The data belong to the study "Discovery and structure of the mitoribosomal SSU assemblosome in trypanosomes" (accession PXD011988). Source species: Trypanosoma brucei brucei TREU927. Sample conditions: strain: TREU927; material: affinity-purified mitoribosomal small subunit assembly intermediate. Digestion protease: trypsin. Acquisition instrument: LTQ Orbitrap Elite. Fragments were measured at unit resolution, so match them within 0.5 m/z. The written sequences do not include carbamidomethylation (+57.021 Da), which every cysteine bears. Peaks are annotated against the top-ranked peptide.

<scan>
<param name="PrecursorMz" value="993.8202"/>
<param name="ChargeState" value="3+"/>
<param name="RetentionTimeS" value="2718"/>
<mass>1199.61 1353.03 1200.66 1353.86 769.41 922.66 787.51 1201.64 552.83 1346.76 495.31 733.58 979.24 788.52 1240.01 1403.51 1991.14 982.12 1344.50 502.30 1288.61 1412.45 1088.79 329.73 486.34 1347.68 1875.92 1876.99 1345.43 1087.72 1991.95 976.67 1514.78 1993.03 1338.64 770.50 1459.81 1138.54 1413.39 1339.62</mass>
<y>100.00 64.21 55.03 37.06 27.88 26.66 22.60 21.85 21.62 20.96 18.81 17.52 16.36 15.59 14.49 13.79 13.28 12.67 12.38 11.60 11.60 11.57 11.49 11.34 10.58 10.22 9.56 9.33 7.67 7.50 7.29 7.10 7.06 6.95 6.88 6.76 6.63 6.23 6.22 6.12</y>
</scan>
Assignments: y(4) (502.30); y(5)(2+) (329.73); y(8)(2+) (495.31); y(9)(2+) (552.83); y(12)(2+) (733.58); y(19)(2+) (1088.79); y(20)(2+) (1138.54); y(25)(2+) (1412.45); b(10) (1087.72); b(12) (1288.61); b(14) (1514.78); b(17) (1875.92); b(18) (1991.14); b(22)(2+) (1240.01); b(24)(2+) (1353.03); b(7)-NH3 (787.51); b(25)(2+) or y(25)-H2O(2+) (1403.51); b(17)+i (1876.99); b(18)+i (1991.95)
Assignment: RTVANYVGLINSPEVFDDESDRPETR
Confidence: confident, 99%
Elemental formula: C127H199N37O46 | Share of listed intensity explained: 41% | Backbone bonds with an ion: 11 of 25 | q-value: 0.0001 | Protein match: Uncharacterized protein (Tb07.13M20.300, Q57YB5) | Position in protein: 153-178 | Taxon: Trypanosoma brucei | Precursor neutral mass: 2978.439 Da | Stretches of unproven order: T2-Y6, G8-I10, N11-S12, P13-E14, V15-D17, E19-D21, P23-E24, T25-R26